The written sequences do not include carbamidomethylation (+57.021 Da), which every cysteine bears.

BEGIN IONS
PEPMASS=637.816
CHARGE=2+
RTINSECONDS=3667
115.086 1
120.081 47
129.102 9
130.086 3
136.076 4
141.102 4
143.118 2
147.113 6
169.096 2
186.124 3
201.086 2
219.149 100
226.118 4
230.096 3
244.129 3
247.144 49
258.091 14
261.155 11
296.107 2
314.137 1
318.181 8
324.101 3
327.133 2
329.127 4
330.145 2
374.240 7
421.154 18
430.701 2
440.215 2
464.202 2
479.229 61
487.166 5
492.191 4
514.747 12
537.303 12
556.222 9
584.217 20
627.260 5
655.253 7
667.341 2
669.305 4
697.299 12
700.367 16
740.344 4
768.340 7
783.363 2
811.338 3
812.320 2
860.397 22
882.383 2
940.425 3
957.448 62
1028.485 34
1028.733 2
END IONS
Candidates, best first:
  FVAPCYYINK [99%]
Modifications: only the fixed ones; Chemical formula: C61H87N13O15S; Bonds covered: 8 of 9; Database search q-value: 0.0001
Annotation:
- a2, 219.149
- y7, 957.448
- y7^2, 479.229
- b2, 247.144
- imm F, 120.081
- y8, 1028.485
- y6, 860.397
- int PCYY, 584.217
- int PCY, 421.154
- y5, 700.367
- int PC, 258.091
- y8^2, 514.747
- int PCYYI, 697.299
- y4, 537.303
- y2, 261.155
- y1-H2O, 129.102
- b3, 318.181
- y3, 374.240
- y1, 147.113
- int CYY, 487.166
- int AP-CO, 141.102
- int APC, 329.127
- imm Y, 136.076
- int APCY, 492.191
- y2-NH3, 244.129
- int PC-CO, 230.096
- int CY, 324.101
- y1-NH3, 130.086
- int PCYYIN, 811.338
- y7-NH3, 940.425
- y6^2, 430.701
- int YY, 327.133
- int AP, 169.096
- int YYI, 440.215
- int CY-CO, 296.107

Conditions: The analysed material came from Lathyrus oleraceus. The protease here was trypsin. Instrument: Orbitrap Eclipse.